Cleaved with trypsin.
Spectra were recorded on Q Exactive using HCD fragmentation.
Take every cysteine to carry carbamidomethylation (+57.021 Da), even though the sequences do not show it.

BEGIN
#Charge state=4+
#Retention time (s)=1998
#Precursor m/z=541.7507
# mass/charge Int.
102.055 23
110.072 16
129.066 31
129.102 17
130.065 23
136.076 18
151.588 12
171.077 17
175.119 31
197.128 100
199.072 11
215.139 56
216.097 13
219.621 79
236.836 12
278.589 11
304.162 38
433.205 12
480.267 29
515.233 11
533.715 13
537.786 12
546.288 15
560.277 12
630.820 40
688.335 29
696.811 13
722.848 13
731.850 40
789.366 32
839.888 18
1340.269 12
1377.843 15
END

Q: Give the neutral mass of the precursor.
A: By the relation M = (m/z − 1.00728) × 4, M is 2162.974 Da.

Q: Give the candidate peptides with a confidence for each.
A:
1. EIENTDSDWDREKLEER | 99%

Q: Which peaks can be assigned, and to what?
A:
  175.119 y(1)+
  304.162 y(2)+
  433.205 y(3)+
  546.288 y(4)+
  480.267 y(7)++
  537.786 y(8)++
  630.820 y(9)++
  688.335 y(10)++
  731.850 y(11)++
  789.366 y(12)++
  839.888 y(13)++
  722.848 y(11)-H2O++
  102.055 a(1)+
  215.139 a(2)+
  216.097 internal NT

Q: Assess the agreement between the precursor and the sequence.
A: Theory gives m/z 541.7502; the error is then +1.0 ppm.

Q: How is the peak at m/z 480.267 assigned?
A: The ion at m/z 480.267 is y(7)++, corresponding to the last 7 residues (REKLEER), charge 2+.

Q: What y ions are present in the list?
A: y1, y2, y3, y4, y7, y8, y9, y10, y11, y12 and y13.

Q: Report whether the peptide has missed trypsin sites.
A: Uncut after R11 and K13; total 2.